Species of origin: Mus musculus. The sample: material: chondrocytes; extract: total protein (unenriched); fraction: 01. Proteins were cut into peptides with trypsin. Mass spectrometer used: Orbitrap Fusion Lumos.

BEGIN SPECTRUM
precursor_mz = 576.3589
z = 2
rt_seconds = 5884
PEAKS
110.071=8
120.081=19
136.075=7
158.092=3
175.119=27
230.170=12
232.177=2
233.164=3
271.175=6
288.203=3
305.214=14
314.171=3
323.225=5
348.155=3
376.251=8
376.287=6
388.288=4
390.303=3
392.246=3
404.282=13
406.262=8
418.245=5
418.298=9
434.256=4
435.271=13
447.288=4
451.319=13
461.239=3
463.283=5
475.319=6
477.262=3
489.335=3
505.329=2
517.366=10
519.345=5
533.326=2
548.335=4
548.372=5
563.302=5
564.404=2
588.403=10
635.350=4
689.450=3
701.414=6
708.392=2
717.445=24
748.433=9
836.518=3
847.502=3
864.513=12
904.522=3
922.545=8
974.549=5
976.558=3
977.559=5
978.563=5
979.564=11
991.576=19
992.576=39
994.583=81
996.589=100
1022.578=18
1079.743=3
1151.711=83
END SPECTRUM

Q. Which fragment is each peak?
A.
y1 +R 175.119
y2 +I 288.203
y3 +F 435.271
y5 +AE 635.350
y6 +I 748.433
b1 +[TMTpro]-V 404.282
b2 +I 517.366
b3 +A 588.403
b4 +E 717.445
b5 +F 864.513
y1-NH3 158.092
y2-NH3 271.175
y3-NH3 418.245
a1 376.287
a4 689.450
a5 836.518
precursor 1151.711
IAE internal 314.171
AEF internal 348.155
IAEF internal 461.239
imm(F) 120.081
tag ion 305.214

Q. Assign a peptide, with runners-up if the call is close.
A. [TMTpro]-VIAEFIR
Confidence: high